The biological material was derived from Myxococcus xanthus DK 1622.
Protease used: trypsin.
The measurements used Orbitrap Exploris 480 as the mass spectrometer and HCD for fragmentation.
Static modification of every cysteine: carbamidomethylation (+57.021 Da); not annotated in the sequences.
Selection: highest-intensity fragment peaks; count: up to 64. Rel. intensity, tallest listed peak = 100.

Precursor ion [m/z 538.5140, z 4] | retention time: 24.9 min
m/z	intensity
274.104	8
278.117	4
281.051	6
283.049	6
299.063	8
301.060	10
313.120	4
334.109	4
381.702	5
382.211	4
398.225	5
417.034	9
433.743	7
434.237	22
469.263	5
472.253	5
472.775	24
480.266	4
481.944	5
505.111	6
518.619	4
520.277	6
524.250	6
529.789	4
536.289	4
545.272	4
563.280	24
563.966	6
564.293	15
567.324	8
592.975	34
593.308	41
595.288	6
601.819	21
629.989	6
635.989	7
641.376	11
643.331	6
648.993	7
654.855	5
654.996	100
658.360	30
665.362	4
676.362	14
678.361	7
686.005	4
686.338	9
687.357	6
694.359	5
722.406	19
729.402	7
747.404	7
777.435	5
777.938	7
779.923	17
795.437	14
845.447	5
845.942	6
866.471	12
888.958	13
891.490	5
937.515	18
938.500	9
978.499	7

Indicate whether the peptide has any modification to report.
No.

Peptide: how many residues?
The peptide is 20 residues long.

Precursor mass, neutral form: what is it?
With 1.00728 as the proton mass, (m/z − 1.00728) × 4 = 2150.027 Da.

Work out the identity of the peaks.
{"y7": 641.376, "y9^2 +FR": 472.775, "y11^2 +EE": 601.819, "y12^2 +L": 658.360, "y13^2 +K": 722.406, "y13^3": 481.944, "y14^2 +D": 779.923, "y14^3": 520.277, "y15^2 +M": 845.447, "y15^3": 563.966, "y16^2 +S": 888.958, "y16^3": 592.975, "y17^3 +E": 635.989, "y18^3 +G": 654.996, "y11-NH3^2": 593.308, "int GES": 274.104, "int SMD": 334.109, "y15^2 isotope": 845.942}

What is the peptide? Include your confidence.
GMGESMDKLEEFRPAGLAGR
Est. probability: 0.99
Close rivals: nothing close

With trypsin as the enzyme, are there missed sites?
1 altogether: after K8.

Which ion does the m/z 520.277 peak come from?
At m/z 520.277: y14^3, corresponding to the last 14 residues (DKLEEFRPAGLAGR), charge 3+.